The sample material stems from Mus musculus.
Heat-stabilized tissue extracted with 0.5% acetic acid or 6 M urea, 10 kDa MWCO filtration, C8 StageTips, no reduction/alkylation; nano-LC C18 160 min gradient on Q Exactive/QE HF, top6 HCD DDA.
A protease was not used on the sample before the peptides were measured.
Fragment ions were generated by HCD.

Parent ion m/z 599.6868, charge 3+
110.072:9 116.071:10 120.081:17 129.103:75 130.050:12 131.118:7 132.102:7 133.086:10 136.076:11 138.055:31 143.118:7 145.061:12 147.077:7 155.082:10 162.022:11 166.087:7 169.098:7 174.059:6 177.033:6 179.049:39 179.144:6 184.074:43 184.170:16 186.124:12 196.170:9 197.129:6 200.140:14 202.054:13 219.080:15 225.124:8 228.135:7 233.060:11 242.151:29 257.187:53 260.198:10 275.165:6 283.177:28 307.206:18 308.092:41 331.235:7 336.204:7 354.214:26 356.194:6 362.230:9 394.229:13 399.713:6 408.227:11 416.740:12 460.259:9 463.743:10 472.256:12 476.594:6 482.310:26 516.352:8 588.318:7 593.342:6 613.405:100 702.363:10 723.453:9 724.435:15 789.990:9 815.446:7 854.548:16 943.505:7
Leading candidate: AM(ox)KLQNLQLQPGKAKL (0.99)
Modified residues: oxidation on M2
Chemical formula: C79H141N23O22S
Monoisotopic mass: 1796.0342 Da
Error: +2.4 ppm
Matched intensity: 38%
Bond coverage: 11 of 15
Protein match: Sterol carrier protein 2 (Scp2, P32020)
Protein's organism: Mus musculus
Measured neutral mass: 1796.039 Da
Order not fixed by the main ion series: A1-M2, K3-L4, L9-Q10, G12-K13
Peak labels: 132.102 (y1) | 155.082 (b2-CH4SO) | 219.080 (b2) | 260.198 (y2) | 283.177 (b3-CH4SO) | 307.206 (y6++) | 331.235 (y3) | 354.214 (int(PGKA)) | 356.194 (int(LQN)) | 399.713 (b7-NH3++) | 408.227 (b7++) | 460.259 (b4) | 463.743 (b8-NH3++) | 472.256 (b8++) | 482.310 (int(PGKAK)) | 516.352 (y5) | 588.318 (b5) | 613.405 (y6) | 702.363 (b6) | 724.435 (y7-NH3) | 789.990 (y14++) | 815.446 (b7) | 854.548 (y8) | 943.505 (b8)